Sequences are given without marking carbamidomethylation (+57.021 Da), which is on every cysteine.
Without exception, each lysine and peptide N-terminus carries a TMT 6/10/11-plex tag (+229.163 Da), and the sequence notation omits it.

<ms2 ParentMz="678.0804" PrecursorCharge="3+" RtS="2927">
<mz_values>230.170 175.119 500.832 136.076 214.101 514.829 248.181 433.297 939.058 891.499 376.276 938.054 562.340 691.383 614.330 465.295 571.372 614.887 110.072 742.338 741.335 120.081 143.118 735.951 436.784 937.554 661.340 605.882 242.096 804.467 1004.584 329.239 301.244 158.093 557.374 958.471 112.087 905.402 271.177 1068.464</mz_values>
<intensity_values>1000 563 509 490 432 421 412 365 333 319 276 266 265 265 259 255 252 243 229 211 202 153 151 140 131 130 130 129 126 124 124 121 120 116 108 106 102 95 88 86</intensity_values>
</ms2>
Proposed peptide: VGKEGVISLEEGK (high)
Precursor neutral mass: 2031.219 Da; Stretches of unproven order: G2-E4
Interpreted peaks: y(1)+ 376.276, y(2)+ 433.297, y(3)+ 562.340, y(4)+ 691.383, y(5)+ 804.467, y(6)+ 891.499, y(7)+ 1004.584, b(1)+ 329.239, b(4)++ 436.784, b(5)++ 465.295, b(6)++ 514.829, b(7)++ 571.372, b(8)++ 614.887, b(10)++ 735.951, b(8)-H2O++ 605.882, a(1)+ 301.244, cleaved tag 230.170

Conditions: The sample was prepared from Synechococcus elongatus PCC 7942 = FACHB-805. Recorded for this sample: strain: PCC 7942. Protease used: trypsin. MS instrument: Q Exactive HF.